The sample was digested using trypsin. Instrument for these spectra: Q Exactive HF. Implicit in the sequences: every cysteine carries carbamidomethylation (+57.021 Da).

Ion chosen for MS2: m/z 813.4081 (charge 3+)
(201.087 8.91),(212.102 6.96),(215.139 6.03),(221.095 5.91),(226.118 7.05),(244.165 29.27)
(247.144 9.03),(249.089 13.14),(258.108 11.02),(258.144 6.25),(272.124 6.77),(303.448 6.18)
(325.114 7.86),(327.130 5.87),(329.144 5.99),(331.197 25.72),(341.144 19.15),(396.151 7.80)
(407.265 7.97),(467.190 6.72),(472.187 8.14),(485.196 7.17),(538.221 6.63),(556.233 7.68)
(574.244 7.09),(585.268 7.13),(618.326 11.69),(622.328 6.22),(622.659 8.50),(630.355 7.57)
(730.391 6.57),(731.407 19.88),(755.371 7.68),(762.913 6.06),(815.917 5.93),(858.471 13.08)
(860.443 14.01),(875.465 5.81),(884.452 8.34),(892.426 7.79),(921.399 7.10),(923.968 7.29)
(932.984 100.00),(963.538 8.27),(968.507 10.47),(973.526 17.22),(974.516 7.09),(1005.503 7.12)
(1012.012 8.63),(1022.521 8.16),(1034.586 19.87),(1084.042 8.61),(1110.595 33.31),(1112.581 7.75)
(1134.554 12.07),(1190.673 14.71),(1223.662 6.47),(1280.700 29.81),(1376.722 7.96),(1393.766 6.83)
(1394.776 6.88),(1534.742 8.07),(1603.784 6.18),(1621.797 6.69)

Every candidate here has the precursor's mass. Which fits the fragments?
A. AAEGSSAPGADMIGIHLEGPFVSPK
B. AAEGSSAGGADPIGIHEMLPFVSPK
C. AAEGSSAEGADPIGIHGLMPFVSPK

Candidate A: AAEGSSAPGADMIGIHLEGPFVSPK.

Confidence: confident
Fragment matches: y2 244.165, y3 331.197, y7 731.407, y8 860.443, y9 973.526, y10 1110.595, y11 1223.662, y12 1280.700, y13 1393.766, y14(2+) 762.913, y17(2+) 884.452, y18(2+) 932.984, y19(2+) 968.507, y20(2+) 1012.012, y22(2+) 1084.042, b3 272.124, b4 329.144, b7 574.244, y17-H2O(2+) 875.465, y18-H2O(2+) 923.968, b6-H2O 485.196, b7-H2O 556.233, internal AE 201.087, internal APG 226.118, internal FV 247.144, internal AEG 258.108, internal PGAD 341.144, internal PGADM 472.187, internal PGADMI 585.268, y13 13C 1394.776